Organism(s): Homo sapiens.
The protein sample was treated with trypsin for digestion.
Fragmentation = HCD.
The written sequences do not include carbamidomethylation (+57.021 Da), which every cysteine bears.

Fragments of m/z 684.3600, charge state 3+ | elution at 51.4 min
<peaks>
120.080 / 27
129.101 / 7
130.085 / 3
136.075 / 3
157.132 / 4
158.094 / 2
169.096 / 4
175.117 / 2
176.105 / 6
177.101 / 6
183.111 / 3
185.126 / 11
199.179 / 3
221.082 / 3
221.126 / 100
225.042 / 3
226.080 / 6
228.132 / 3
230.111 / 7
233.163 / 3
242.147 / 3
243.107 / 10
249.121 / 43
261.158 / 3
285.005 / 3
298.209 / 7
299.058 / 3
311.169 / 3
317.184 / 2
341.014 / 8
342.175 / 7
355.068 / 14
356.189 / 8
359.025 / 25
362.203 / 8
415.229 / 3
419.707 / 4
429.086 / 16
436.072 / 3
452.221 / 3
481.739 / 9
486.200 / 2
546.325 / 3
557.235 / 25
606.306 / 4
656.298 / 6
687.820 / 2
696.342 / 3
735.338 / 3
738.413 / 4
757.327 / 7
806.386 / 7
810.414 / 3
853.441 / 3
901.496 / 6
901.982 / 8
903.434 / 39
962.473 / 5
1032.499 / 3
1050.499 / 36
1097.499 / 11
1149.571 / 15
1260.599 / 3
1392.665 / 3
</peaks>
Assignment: TFLALINQVFPAEEDSKK picked at isotope +1
Confidence: moderate, 70%
Other possibilities: TFLALIN[Deamidated]QVFPAEEDSKK, very low, 10%; something else, very low, 20%
Measured neutral mass: 2050.058 Da (M+1 peak)
Peak labels (first sequence): y5 606.306 | y6 735.338 | y7 806.386 | y8 903.434 | y8++ 452.221 | y9 1050.499 | y10 1149.571 | y12++ 696.342 | y16++ 901.496 | b2 249.121 | b3 362.203 | b5 546.325 | y1-H2O 129.101 | y1-NH3 130.085 | y9-H2O 1032.499 | y11-NH3 1260.599 | y12-NH3++ 687.820 | b4-H2O 415.229 | a2 221.126 | internal LA-CO 157.132 | internal PA 169.096 | internal LA 185.126 | internal IN 228.132 | internal FL-CO 233.163 | internal NQ 243.107 | internal FL 261.158 | internal LAL 298.209 | internal NQV 342.175 | internal INQ 356.189 | imm F 120.080